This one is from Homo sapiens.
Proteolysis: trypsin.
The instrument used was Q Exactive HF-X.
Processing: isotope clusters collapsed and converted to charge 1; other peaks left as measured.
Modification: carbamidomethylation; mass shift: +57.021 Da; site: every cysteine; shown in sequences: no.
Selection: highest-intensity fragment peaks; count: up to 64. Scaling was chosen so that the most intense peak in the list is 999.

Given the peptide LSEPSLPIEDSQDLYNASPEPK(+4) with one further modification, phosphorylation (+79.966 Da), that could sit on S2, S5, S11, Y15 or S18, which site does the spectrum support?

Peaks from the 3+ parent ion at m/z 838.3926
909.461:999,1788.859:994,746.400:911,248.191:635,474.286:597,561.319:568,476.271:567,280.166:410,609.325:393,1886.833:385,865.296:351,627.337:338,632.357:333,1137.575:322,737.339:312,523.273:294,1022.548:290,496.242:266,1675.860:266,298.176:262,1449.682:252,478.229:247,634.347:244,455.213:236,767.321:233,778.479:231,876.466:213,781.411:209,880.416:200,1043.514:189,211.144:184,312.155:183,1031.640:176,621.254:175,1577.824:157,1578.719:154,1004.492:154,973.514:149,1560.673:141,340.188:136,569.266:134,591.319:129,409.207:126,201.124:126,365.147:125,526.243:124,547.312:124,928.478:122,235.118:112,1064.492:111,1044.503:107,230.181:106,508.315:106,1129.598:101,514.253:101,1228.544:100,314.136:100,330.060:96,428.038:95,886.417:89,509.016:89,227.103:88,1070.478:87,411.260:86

S11 bears the modification, and the peptide is LSEPSLPIEDS(ph)QDLYNASPEPK(+4). S11, not Y15, is consistent with y8 at 909.461, y9 at 1022.548 and y10 at 1137.575. The site that agrees with b5 at 514.253, b6 at 627.337 and y16 at 1886.833 is S11 and not S5. Looking at y5 at 561.319, y7 at 746.400 and y8 at 909.461, the match is with S11, not with S18.

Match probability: 99%
Explained peaks: 201.12: b2; 211.14: int(LP); 227.10: int(EP); 230.18: y2-H2O; 248.19: y2; 280.17: int(PSL-H2O); 298.18: int(PSL); 312.16: b3-H2O; 314.14: int(SEP); 340.19: int(PIE); 409.21: b4-H2O; 411.26: int(SLPI); 455.21: int(PIED); 474.29: y4; 496.24: b5-H2O; 508.32: int(PSLPI); 514.25: b5; 561.32: y5; 609.33: b6-H2O; 627.34: b6; 632.36: y6; 746.40: y7; 909.46: y8; 1022.55: y9; 1043.51: y19-H3PO4++; 1137.58: y10; 1449.68: y13-H3PO4; 1578.72: y14-H3PO4; 1788.86: y16-H3PO4; 1886.83: y16